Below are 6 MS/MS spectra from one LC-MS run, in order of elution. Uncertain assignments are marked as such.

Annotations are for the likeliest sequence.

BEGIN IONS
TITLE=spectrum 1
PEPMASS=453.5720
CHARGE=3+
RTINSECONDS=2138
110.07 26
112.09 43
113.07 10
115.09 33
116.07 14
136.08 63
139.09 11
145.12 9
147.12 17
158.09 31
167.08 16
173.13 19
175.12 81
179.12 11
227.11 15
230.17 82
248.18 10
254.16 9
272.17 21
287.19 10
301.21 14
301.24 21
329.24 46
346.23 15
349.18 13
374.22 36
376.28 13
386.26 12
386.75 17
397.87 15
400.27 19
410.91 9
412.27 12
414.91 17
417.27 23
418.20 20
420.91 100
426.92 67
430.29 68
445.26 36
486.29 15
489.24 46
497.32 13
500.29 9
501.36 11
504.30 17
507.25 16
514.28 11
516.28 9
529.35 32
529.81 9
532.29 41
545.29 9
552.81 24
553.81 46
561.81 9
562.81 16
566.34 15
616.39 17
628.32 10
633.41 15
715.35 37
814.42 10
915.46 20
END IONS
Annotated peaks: 420.91 precursor-H3PO4^3, 230.17 cleaved tag, 175.12 y1, 430.29 b2, 489.24 y5-H3PO4, 329.24 b1, 112.09 Imm-R-NH3, 529.35 b3, 158.09 y1-NH3, 301.24 a1, 418.20 y4-H3PO4, 616.39 b4, 386.75 b5^2, 349.18 y3, 412.27 b2-H2O, 501.36 a3, 500.29 b8-H3PO4^2
Possible identities:
1. [+229.1629]-VTVSRAS[+79.9663]SSR	90%
Chemical formula: C49[13C]4H97N17[15N]O21P; Calculated mass: 1357.6918 Da; Precursor error: +1.8 ppm; Share of listed intensity explained: 42%; Stretches of unproven order: A6-S7

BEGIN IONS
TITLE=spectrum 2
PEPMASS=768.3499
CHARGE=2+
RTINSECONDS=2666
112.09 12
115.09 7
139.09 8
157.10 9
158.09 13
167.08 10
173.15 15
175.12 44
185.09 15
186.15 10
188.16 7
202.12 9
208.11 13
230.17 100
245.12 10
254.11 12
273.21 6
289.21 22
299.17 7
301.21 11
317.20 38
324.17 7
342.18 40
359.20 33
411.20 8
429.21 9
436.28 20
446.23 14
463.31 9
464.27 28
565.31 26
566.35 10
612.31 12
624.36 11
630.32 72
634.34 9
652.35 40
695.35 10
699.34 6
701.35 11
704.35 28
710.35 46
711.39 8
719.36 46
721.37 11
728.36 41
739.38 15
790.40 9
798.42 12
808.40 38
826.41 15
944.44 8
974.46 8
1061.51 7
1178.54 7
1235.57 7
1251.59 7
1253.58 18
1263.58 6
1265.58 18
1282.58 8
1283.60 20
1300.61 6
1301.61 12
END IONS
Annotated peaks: 230.17 cleaved tag, 630.32 y6, 719.36 precursor-H3PO4^2, 175.12 y1, 652.35 b4, 342.18 y3-NH3, 808.40 b6-H3PO4, 317.20 b1, 359.20 y3, 464.27 b2, 565.31 b3, 289.21 a1, 436.28 a2, 739.38 b5, 185.09 int. PS, 446.23 y4, 158.09 y1-NH3, 612.31 y6-H2O, 112.09 Imm-R-NH3, 721.37 b5-H2O, 624.36 a4, 167.08 int. PS-H2O, 245.12 y2-NH3, 429.21 y4-NH3, 157.10 int. PS-CO, 634.34 b4-H2O, 711.39 a5, 974.46 y10-H3PO4, 699.34 y7-H3PO4
Possible identities:
1. [+229.1629]-SFTSSS[+79.9663]PSSPSR	90%
2. [+229.1629]-SFTSSSPS[+79.9663]SPSR	10%
The site of the modification is ambiguous.
Chemical formula: C58[13C]4H100N16[15N]O26P; Calculated mass: 1534.6868 Da; Precursor error: -1.0 ppm; Share of listed intensity explained: 62%; Stretches of unproven order: P7-S8, P10-S11

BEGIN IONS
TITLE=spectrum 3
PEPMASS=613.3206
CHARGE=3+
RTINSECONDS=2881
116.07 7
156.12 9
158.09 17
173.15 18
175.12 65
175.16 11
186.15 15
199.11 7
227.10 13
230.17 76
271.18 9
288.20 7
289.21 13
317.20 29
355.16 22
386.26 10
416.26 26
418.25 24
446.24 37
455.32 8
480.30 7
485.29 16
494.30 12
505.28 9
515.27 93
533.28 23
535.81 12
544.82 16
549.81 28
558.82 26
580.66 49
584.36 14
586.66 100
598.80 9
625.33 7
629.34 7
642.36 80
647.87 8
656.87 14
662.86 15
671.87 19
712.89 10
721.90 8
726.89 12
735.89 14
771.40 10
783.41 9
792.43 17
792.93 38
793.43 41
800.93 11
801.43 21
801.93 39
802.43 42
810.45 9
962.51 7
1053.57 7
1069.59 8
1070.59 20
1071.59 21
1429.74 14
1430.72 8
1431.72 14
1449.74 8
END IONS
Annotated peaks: 515.27 b3-H3PO4, 642.36 y5, 230.17 cleaved tag, 175.12 y1, 580.66 precursor-H3PO4^3, 446.24 b2, 317.20 b1, 549.81 b6-H3PO4^2, 416.26 y3, 418.25 a2, 355.16 int. PEQ, 158.09 y1-NH3, 485.29 b5-H3PO4^2, 662.86 b8-H3PO4^2, 584.36 int. PK[+229.1629]E, 289.21 a1, 227.10 int. EP, 726.89 b9-H3PO4^2, 771.40 y6, 271.18 y2-NH3, 598.80 b6^2, 810.45 int. PK[+229.1629]EPE, 455.32 int. PK[+229.1629], 647.87 y9-H3PO4^2, 288.20 y2, 199.11 int. EP-CO, 625.33 y5-NH3
Possible identities:
1. [+229.1629]-SES[+79.9663]PK[+229.1629]EPEQLR	99%
Chemical formula: C70[13C]8H131N18[15N]2O28P; Calculated mass: 1836.9388 Da; Precursor error: +0.6 ppm; Share of listed intensity explained: 51%; Stretches of unproven order: S3-K5, P7-E8

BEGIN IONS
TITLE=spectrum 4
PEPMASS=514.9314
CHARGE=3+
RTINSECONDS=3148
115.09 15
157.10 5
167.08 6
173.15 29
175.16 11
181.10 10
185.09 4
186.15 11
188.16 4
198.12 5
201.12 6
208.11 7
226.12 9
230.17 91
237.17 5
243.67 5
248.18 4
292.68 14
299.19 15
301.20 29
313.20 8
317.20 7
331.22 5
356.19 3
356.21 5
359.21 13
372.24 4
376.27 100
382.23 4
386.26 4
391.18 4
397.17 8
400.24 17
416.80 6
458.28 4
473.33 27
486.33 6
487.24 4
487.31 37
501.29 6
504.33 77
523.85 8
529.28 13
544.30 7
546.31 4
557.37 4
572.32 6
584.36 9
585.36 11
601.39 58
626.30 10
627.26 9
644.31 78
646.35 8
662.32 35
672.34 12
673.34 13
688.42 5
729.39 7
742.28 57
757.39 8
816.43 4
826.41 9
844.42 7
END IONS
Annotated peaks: 376.27 y1, 230.17 cleaved tag, 644.31 b4-H3PO4, 504.33 y2, 601.39 y3, 742.28 b4, 487.31 y2-NH3, 301.20 y3^2, 400.24 b2-H3PO4, 292.68 y3-NH3^2, 529.28 b3-H3PO4, 627.26 b3, 226.12 int. PQ, 584.36 y3-NH3, 397.17 b1, 757.39 b5-H3PO4, 844.42 b6-H3PO4, 486.33 y2-H2O, 201.12 int. LS, 167.08 int. SP-H2O, 157.10 int. SP-CO, 198.12 int. PQ-CO, 688.42 y4, 185.09 int. SP
Possible identities:
1. [+229.1629]-S[+79.9663]TEDLSPQK[+229.1629]	55%
2. [+229.1629]-ST[+79.9663]EDLSPQK[+229.1629]	45%
The site of the modification is ambiguous.

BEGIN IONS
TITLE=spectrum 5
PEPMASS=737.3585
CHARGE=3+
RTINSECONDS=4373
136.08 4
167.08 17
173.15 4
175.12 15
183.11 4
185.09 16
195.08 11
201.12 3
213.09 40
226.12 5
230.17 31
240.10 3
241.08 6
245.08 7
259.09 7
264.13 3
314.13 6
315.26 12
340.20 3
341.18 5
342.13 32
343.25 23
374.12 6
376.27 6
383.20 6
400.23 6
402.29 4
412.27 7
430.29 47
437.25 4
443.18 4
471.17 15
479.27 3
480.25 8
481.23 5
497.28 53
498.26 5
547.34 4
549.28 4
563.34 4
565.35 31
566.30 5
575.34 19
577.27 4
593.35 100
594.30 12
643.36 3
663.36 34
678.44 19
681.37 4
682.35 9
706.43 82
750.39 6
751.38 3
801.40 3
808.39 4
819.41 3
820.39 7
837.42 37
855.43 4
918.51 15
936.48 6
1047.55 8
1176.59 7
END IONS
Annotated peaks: 593.35 b3, 706.43 b4, 497.28 y4, 430.29 b2, 213.09 int. PD, 837.42 y8-H3PO4, 663.36 y6-H3PO4, 342.13 int. PDE, 565.35 a3, 230.17 cleaved tag, 343.25 b1, 678.44 a4, 575.34 b3-H2O, 167.08 int. SP-H2O, 185.09 int. SP, 471.17 int. PDEE, 918.51 b6, 175.12 y1, 315.26 a1, 1047.55 b7, 480.25 y4-NH3, 259.09 int. EE, 1176.59 b8, 412.27 b2-H2O, 245.08 int. DE, 936.48 y9-H3PO4, 374.12 int. DEE, 750.39 y7-H3PO4, 383.20 y3-NH3, 241.08 int. EE-H2O, 400.23 y3, 566.30 y5-H3PO4, 226.12 int. PQ, 136.08 Imm-Y, 402.29 a2, 479.27 y4-H2O
Possible identities:
1. [+229.1629]-ISYIPDEEVSSPS[+79.9663]PPQR	70%
2. [+229.1629]-ISYIPDEEVSS[+79.9663]PSPPQR	30%
The site of the modification is ambiguous.

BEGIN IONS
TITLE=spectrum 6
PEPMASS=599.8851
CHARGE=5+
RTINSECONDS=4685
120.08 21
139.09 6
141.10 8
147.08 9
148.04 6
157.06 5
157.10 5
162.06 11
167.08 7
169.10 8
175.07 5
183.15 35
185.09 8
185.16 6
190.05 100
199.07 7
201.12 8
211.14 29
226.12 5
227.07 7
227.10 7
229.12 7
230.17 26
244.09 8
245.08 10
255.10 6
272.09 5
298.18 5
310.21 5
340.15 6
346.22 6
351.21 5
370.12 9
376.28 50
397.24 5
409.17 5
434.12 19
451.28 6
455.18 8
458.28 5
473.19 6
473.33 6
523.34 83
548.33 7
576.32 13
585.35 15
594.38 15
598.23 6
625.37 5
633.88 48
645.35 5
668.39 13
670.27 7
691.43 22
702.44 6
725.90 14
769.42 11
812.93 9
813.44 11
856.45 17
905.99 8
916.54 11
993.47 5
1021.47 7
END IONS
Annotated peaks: 190.05 b1, 523.34 y2, 376.28 y1, 633.88 y9^2, 183.15 int. PL-CO, 211.14 int. PL, 230.17 cleaved tag, 691.43 y4, 120.08 Imm-F, 434.12 b3, 856.45 y14-H3PO4^2, 594.38 y3, 585.35 y8^2, 725.90 y11-H3PO4^2, 576.32 int. PPRPQ, 668.39 y10-H3PO4^2, 162.06 a1, 813.44 y13-H3PO4^2 13C, 769.42 y12-H3PO4^2, 916.54 y6, 245.08 int. ED, 147.08 int. SS-CO, 370.12 b3-CH4SO, 812.93 y13-H3PO4^2, 201.12 int. DL-CO, 244.09 int. DQ, 905.99 y15-H3PO4^2, 141.10 int. PA-CO, 169.10 int. PA, 185.09 int. SP, 227.07 int. ED-H2O, 167.08 int. SP-H2O, 229.12 int. DL, 255.10 b2-CH4SO, 473.19 int. EDLD, 346.22 y4^2, 598.23 b5-CH4SO, 226.12 int. PQ, 157.06 int. SS-H2O, 625.37 y9-NH3^2, 310.21 int. PLV, 298.18 int. SPL, 175.07 int. SS, 397.24 int. SPLV, 157.10 int. SP-CO, 351.21 int. PPR
Possible identities:
1. [+42.0106]-M[+15.9949]EDLDQSPLVSSSDS[+79.9663]PPRPQPAFK[+229.1629]	99%
Chemical formula: C123[13C]4H201N31[15N]O47PS; Calculated mass: 2994.3885 Da; Precursor error: +0.2 ppm; Share of listed intensity explained: 87%; Stretches of unproven order: E2-D3, L4-S15, P17-R18, P19-Q20

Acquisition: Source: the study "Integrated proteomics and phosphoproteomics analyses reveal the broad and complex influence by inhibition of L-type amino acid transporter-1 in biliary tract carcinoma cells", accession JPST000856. Species sampled: Homo sapiens. Experimental condition: strain: HuCCT1; material: biliary tract cancer cells; extract: IMAC phosphopeptide enrichment. The peptides come from proteins digested with trypsin. Measurements were performed with Q Exactive as the instrument.